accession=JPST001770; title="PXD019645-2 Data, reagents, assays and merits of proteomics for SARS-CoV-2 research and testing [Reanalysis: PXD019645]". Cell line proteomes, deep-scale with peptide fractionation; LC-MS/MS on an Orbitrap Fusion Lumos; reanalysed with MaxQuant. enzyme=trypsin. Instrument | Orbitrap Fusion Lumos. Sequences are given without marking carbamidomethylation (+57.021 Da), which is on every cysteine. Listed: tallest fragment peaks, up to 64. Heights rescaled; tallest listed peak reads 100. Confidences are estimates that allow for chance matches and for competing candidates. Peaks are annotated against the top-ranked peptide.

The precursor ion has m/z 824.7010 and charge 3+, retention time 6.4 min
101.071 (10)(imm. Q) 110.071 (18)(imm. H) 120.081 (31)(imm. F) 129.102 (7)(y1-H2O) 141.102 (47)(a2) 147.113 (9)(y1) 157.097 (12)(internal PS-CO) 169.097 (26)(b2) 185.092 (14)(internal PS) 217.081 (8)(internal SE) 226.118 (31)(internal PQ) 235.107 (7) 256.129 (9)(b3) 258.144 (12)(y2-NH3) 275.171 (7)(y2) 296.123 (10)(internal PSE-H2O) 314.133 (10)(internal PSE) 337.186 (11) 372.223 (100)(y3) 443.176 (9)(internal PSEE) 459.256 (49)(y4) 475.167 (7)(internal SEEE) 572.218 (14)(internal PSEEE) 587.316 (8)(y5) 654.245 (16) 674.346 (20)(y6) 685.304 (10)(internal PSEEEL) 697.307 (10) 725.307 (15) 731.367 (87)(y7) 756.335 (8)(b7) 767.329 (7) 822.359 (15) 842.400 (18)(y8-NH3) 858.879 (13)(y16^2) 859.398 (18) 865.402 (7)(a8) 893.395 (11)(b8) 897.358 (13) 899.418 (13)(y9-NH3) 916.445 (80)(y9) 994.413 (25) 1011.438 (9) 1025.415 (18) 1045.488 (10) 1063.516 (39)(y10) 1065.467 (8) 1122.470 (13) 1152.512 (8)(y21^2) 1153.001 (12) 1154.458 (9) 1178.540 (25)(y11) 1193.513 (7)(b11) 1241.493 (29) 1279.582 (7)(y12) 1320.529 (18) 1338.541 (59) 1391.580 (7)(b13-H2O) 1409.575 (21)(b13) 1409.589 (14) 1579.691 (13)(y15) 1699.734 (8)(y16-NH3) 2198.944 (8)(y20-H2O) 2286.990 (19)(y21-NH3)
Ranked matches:
1) APSEEELHGDQTDFGQGSQSPQK (prob. 99%)
Precursor mass error: -1.0 ppm | Bonds covered: 15 of 22 | Order taken from the database: A1-P2, E4-L7, G9-Q11, G15-Q16